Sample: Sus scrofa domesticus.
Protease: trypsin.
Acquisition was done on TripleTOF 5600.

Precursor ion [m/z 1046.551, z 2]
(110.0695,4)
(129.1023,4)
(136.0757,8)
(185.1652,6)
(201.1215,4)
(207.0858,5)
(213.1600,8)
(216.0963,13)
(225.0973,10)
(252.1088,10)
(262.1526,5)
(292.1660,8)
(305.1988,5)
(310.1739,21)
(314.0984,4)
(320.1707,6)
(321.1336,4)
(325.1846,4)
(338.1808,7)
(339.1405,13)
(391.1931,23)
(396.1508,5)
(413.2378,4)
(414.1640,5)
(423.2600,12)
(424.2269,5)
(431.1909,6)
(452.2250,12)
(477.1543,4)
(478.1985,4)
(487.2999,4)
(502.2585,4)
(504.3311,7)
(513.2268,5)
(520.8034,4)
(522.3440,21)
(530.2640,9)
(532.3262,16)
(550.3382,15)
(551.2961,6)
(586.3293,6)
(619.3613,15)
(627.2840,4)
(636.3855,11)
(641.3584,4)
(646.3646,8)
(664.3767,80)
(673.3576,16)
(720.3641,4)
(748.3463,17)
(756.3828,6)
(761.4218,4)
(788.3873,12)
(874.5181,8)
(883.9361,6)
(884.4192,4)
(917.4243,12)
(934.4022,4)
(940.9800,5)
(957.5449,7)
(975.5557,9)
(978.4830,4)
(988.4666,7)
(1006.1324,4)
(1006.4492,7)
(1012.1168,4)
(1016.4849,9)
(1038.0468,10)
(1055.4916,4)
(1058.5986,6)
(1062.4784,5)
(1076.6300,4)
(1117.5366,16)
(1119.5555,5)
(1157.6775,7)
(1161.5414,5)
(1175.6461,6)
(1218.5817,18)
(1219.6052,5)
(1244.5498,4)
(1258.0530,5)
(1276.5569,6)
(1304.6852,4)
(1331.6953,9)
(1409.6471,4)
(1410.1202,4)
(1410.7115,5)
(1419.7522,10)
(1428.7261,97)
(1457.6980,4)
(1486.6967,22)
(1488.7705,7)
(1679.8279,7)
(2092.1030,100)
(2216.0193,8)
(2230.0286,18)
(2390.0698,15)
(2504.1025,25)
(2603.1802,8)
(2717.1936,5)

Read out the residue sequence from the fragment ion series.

The neutral mass is 2091.087 Da for the 2+ precursor at m/z 1046.551.

y ions, from the C-terminus, starting at water plus a proton (19.018):
y2 310.1739: +291.1561 = tentatively K + Y, order unknown
y3 423.2600: +113.0861 = L/I
y4 586.3293: +163.0693 = Y
y5 673.3576: +87.0283 = S
y6 788.3873: +115.0297 = D
y7 917.4243: +129.0370 = E
y8 1016.4849: +99.0606 = V
y9 1117.5366: +101.0517 = T
y10 1218.5817: +101.0451 = T
y12 1428.7261: +210.1444 = tentatively L/I + P, order unknown
y14 1679.8279: +251.1018 = tentatively H + N, order unknown
From the final y ion to the full peptide (MH+): 412.27 = an open gap

b series (read from the N-terminus; start 1.007, a proton):
b2 213.1600: +212.1527 = tentatively L/I + V, order unknown
b? 550.3382: +337.1782 = an open gap
b? 664.3767: +114.0385 = N
b? 761.4218: +97.0451 = P
b? 874.5181: +113.0963 = L/I
b? 975.5557: +101.0376 = T
b? 1419.7522: +444.1965 = an open gap

The complement of y 1679.8279 lies 200.11 from b 213.1600: tentatively L/I + S, or T + V, order unknown
The complement of y 1679.8279 lies 137.06 from b 550.3382: H

These steps get as far as <gap 212.1527><gap 200.11>HNPLTTVEDSYL<gap 291.1561>, leaving the gaps open. Read L as L or I.

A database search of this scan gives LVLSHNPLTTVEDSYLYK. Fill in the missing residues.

Gap 212.1527 -> LV (212.152)
Gap 200.11 -> LS (200.116)
Gap 291.1561 -> YK (291.158)
Calculated mass 2091.089 Da; observed 2091.087 Da.

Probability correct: 99%
Peak identities:
ion	m/z
imm. H	110.0695
y1-H2O+	129.1023
imm. Y	136.0757
a2+	185.1652
int LS	201.1215
int SH-H2O	207.0858
b2+	213.1600
int SH	225.0973
int HN	252.1088
y2-H2O+	292.1660
y2+	310.1739
int LSH-H2O	320.1707
int NPL	325.1846
int LSH	338.1808
int SHN	339.1405
int PLTT	413.2378
y3+	423.2600
int LSHN	452.2250
a5+	522.3440
b5-H2O+	532.3262
b5+	550.3382
y4+	586.3293
a6+	636.3855
b6-H2O+	646.3646
b6+	664.3767
y5+	673.3576
b7+	761.4218
y6+	788.3873
b8+	874.5181
y15++	883.9361
y7+	917.4243
b9-H2O+	957.5449
b9+	975.5557
y8+	1016.4849
precursor-NH3++	1038.0468
b10-H2O+	1058.5986
b10+	1076.6300
y9+	1117.5366
b11-H2O+	1157.6775
y10+	1218.5817
y11+	1331.6953
y12-H2O+	1410.7115
b13+	1419.7522
y12+	1428.7261
b14-H2O+	1488.7705
y14+	1679.8279
precursor+	2092.1030